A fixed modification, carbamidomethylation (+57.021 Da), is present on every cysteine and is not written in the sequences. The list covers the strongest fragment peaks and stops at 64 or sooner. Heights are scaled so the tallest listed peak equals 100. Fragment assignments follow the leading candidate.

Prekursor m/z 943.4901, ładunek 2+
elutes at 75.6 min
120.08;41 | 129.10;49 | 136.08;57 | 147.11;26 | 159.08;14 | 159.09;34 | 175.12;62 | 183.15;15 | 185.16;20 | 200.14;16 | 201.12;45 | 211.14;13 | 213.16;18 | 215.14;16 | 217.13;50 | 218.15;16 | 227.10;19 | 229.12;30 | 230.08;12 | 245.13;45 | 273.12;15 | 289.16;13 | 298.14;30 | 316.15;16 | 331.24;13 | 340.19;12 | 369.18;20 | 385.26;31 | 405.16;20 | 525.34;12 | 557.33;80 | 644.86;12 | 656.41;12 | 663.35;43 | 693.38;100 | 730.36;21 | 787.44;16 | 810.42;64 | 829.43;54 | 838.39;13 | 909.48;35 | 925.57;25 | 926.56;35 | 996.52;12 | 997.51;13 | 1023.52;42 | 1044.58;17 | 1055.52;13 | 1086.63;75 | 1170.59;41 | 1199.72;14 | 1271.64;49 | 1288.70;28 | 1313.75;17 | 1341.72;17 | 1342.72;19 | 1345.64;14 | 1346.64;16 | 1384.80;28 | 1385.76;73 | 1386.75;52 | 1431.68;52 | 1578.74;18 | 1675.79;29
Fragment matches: [(147.11, "y1"), (218.15, "y2"), (331.24, "y3"), (557.33, "y5"), (656.41, "y6"), (787.44, "y7"), (1044.58, "y10"), (1288.70, "y12"), (644.86, "y12^2+"), (1385.76, "y13"), (693.38, "y13^2+"), (829.43, "y16^2+"), (229.12, "b2"), (316.15, "b3"), (129.10, "y1-H2O"), (200.14, "y2-H2O"), (298.14, "b3-H2O"), (369.18, "b4-H2O"), (201.12, "a2"), (273.12, "int SAN"), (340.19, "int PEL"), (120.08, "Imm-F")]
Call: DLSANPPFGSIMVPELAK - 99%
Formula: C85H136N20O26S
Explained intensity: 37%
Bonds covered: 11 of 17
Precursor neutral mass: 1884.966 Da
Order not fixed by the main ion series: D1-L2, A4-N5, P7-F8, G9-I11, P14-E15

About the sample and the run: Sample details: organism: Metallosphaera javensis and Candidatus Micrarchaeota ARM-1; material: whole cells; treatment: co-culture with symbiont ARM-1. Digestion: trypsin. Which instrument and fragmentation? Orbitrap Exploris 480 and HCD.